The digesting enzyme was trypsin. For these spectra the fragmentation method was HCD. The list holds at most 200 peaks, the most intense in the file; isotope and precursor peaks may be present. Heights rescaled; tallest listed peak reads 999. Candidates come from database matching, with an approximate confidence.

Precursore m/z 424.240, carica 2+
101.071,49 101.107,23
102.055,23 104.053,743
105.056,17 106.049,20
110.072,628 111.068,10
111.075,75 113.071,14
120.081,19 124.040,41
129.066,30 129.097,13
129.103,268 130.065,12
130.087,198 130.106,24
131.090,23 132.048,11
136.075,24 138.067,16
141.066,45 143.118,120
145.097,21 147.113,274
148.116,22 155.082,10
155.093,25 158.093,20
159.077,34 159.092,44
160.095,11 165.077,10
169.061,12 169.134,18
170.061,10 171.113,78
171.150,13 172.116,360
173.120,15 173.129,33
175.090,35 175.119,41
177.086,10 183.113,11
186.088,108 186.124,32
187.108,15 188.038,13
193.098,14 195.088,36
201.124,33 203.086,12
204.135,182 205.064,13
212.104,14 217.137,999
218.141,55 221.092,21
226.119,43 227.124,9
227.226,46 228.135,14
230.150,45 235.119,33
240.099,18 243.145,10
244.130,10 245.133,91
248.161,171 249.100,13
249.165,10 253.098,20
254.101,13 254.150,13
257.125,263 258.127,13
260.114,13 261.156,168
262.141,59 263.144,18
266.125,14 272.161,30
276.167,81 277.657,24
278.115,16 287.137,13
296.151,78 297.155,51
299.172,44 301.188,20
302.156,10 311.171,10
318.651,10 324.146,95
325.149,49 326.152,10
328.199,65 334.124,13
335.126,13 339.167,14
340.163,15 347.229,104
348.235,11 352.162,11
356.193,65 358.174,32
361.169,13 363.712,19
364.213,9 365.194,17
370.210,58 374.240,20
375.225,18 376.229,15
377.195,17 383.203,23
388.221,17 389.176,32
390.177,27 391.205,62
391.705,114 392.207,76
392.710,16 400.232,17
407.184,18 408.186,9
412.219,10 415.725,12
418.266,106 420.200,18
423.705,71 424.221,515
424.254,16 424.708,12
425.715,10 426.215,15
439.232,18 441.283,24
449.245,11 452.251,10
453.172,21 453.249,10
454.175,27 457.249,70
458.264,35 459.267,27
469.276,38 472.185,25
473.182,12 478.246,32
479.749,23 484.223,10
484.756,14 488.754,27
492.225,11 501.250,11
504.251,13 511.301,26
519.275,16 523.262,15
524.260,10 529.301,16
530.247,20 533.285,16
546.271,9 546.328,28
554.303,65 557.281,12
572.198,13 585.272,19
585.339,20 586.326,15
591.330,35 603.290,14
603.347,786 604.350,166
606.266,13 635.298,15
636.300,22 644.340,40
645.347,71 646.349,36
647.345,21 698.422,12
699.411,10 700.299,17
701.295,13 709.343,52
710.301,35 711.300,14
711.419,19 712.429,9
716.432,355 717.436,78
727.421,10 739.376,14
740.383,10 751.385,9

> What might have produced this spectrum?
MLGQAVTK
Reliability: confident, 99%

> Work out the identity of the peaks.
{"217.137": "a2", "603.347": "y6", "104.053": "immonium M", "716.432": "y7", "147.113": "y1", "129.103": "y1-18", "257.125": "int. GQA", "130.087": "y1-17", "248.161": "y2", "604.350": "y6 13C", "143.118": "int. LG-28", "186.088": "int. GQ", "418.266": "y4", "347.229": "y3", "245.133": "b2", "171.113": "int. LG", "717.436": "y7 13C", "356.193": "int. GQAV", "370.210": "int. LGQA", "218.141": "a2 13C", "101.071": "immonium Q", "230.150": "y2-18", "299.172": "int. LGQ", "201.124": "y4-17^2", "272.161": "int. AVT", "546.328": "y5", "130.106": "y1-18 13C", "131.090": "y1-17 13C", "101.107": "immonium K", "148.116": "y1 13C", "585.339": "y6-18", "158.093": "int. GQ-28", "105.056": "immonium M 13C", "529.301": "y5-17", "586.326": "y6-17", "258.127": "int. GQA 13C", "254.150": "int. AVT-18", "698.422": "y7-18", "415.725": "prec-17^2", "348.235": "y3 13C", "501.250": "b5", "699.411": "y7-17", "249.165": "y2 13C", "484.223": "b5-17", "302.156": "b3"}
Apparently also in the isolation window: GEPHANLPGPQR [z=3] - y1 175.119, y3 400.232, y4 457.249, y5 554.303, b6 606.266